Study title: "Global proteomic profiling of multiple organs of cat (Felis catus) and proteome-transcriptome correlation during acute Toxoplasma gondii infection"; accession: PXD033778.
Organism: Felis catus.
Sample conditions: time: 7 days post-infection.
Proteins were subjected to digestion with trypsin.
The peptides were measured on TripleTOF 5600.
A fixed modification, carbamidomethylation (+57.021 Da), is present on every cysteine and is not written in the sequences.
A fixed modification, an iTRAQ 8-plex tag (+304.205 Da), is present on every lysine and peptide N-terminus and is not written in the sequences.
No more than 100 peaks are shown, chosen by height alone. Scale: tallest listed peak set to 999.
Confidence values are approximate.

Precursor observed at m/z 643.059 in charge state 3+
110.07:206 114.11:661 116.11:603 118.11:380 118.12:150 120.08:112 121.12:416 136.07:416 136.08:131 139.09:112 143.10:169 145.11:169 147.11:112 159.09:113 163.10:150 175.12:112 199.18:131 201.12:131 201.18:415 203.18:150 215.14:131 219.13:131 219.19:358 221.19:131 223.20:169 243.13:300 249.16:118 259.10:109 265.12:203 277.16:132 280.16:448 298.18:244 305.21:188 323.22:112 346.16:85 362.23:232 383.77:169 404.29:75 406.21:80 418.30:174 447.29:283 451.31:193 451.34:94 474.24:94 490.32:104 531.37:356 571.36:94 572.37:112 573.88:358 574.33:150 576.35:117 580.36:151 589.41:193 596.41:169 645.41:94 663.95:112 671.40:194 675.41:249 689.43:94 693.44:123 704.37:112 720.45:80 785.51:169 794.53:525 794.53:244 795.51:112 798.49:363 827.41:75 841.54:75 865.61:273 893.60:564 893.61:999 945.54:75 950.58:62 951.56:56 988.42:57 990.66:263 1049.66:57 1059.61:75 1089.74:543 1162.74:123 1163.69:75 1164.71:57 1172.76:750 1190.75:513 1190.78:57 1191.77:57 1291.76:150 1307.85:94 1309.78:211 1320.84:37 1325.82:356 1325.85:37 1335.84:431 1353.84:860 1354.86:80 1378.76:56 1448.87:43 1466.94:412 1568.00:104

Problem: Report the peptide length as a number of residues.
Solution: 12 residues long.

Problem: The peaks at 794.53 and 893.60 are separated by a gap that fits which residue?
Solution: The residue matching the gap of 99.07 is valine (V), residue mass 99.07.

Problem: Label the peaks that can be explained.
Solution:
| m/z | ion |
|---|---|
| 219.13 | y2 |
| 362.23 | b1 |
| 794.53 | b2 |
| 893.60 | b3 |
| 990.66 | b4 |
| 1089.74 | b5 |
| 1190.78 | b6 |
| 1353.84 | b7 |
| 1466.94 | b8 |
| 798.49 | b9^2 |
| 201.12 | y2-H2O |
| 1172.76 | b6-H2O |
| 1335.84 | b7-H2O |
| 865.61 | a3 |
| 1325.85 | a7 |
| 574.33 | internal PVTYL |
| 114.11 | reporter |
| 116.11 | reporter |
| 118.11 | reporter |
| 118.12 | reporter |
| 121.12 | reporter |

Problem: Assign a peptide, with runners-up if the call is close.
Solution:
- GKVPVTYLELLS (prob. 0.99)